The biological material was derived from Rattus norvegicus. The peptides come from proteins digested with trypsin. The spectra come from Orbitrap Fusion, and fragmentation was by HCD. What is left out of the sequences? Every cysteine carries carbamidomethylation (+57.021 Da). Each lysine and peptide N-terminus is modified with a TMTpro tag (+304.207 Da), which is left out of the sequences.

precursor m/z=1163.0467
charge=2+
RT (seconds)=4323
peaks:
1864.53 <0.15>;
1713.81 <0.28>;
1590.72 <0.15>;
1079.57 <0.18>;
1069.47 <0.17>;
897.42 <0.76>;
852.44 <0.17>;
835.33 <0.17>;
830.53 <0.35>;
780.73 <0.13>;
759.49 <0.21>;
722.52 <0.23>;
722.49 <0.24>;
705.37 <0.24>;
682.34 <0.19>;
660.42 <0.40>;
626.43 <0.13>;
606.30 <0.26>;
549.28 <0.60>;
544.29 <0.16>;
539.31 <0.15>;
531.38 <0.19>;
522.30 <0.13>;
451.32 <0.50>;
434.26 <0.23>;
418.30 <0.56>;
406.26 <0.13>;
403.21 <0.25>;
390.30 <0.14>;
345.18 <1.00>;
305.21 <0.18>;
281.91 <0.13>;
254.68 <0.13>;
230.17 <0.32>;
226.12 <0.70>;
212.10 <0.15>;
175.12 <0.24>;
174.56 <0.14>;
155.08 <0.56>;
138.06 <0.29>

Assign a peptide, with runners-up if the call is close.
EDGVFNISM(ox)DNTCSLFR
Reliability: confident, 99%

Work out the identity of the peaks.
m/z 175.12: y1
m/z 305.21: whole tag
m/z 406.26: a1
m/z 434.26: b1
m/z 522.30: y4
m/z 549.28: b2
m/z 606.30: b3
m/z 682.34: y5
m/z 705.37: b4
m/z 852.44: b5
m/z 897.42: y7
m/z 1079.57: b7

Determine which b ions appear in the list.
b1, b2, b3, b4, b5 and b7.

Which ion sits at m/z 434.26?
mz=434.26; ion=b1; description=the first residue (E), charge 1+

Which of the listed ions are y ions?
y1, y4, y5 and y7.

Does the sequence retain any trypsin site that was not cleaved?
There are none.